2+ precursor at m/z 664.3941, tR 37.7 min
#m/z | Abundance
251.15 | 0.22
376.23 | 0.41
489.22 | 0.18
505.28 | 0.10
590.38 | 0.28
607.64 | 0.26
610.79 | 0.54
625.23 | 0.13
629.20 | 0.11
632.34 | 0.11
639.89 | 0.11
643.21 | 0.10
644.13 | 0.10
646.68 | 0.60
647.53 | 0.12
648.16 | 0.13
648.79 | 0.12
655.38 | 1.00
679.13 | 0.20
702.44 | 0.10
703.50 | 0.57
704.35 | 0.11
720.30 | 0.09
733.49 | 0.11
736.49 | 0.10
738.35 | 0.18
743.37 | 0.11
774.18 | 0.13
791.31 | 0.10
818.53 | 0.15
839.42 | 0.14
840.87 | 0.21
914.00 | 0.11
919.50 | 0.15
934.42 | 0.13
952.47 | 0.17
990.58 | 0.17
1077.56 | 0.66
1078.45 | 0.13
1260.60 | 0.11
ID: IHSATDLTLK[+229.1629], probability 0.99
Modifications: a TMT 6/10/11-plex tag on K10 | Chemical formula: C56[13C]4H103N14[15N]O18 | Precursor mass error: +2.0 ppm | Explained intensity: 57% | Bond coverage: 8 of 9 | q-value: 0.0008 | Protein: Heat shock 70 kDa protein 12B (HSPA12B, Q96MM6) | Position in protein: 147-156 | Protein's organism: Homo sapiens | Observed mass: 1326.774 Da | Residues whose order the peaks leave open: I1-H2
Marked peaks: b2 = 251.15, y1 = 376.23, y2 = 489.22, y3 = 590.38, b6 = 625.23, precursor-H2O++ = 655.38, y4 = 703.50, y4 13C = 704.35, b7-H2O = 720.30, b7 = 738.35, y5 = 818.53, b8 = 839.42, y6 = 919.50, b9-H2O = 934.42, b9 = 952.47, y7 = 990.58, y8 = 1077.56, y8 13C = 1078.45

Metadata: Source organism: Homo sapiens. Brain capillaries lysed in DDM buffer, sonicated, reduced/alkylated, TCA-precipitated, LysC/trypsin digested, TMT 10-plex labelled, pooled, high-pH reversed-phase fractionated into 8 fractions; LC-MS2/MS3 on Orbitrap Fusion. Proteolytic enzyme: trypsin. The fragmentation method was CID, and the measurements were made on Orbitrap Fusion. Low-resolution MS/MS; allow 0.5 m/z on fragment masses.